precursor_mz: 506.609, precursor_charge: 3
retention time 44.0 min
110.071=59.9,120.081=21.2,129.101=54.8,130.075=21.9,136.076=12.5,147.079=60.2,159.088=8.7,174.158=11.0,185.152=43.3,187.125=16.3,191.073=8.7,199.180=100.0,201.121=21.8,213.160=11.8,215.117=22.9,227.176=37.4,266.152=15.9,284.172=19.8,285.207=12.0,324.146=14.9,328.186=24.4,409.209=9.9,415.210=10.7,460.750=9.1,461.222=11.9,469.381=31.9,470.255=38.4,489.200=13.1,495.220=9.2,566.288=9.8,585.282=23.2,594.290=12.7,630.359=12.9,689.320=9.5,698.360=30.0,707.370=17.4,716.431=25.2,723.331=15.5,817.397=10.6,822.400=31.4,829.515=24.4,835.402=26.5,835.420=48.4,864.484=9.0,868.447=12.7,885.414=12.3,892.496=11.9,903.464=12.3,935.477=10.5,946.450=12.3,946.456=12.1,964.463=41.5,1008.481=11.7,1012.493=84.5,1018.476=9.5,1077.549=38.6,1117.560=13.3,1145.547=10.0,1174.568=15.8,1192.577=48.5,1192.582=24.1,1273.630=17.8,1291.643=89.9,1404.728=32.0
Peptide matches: {"ILVDLEHLDWHK": "99%"}
Modifications: none
Theoretical neutral mass: 1516.8038 Da
Explained intensity: 50%
Bond coverage: 10 of 11
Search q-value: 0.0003
Measured neutral mass: 1516.805 Da
Interpreted peaks: a2+ (199.180) | y10+ (1291.643) | imm H (110.071) | y1-H2O+ (129.101) | y9+ (1192.577) | y6+ (835.420) | y7+ (964.463) | y8+ (1077.549) | y3+ (470.255) | b2+ (227.176) | y11+ (1404.728) | y5+ (698.360) | internal-LVD (328.186) | y4+ (585.282) | y2+ (284.172) | y10-H2O+ (1273.630) | y9-H2O+ (1174.568) | internal-WH (324.146) | y7-H2O+ (946.456) | internal-LV (213.160) | y6-H2O++ (409.209) | internal-DLEH (495.220)

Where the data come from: The peptides result from digestion with trypsin.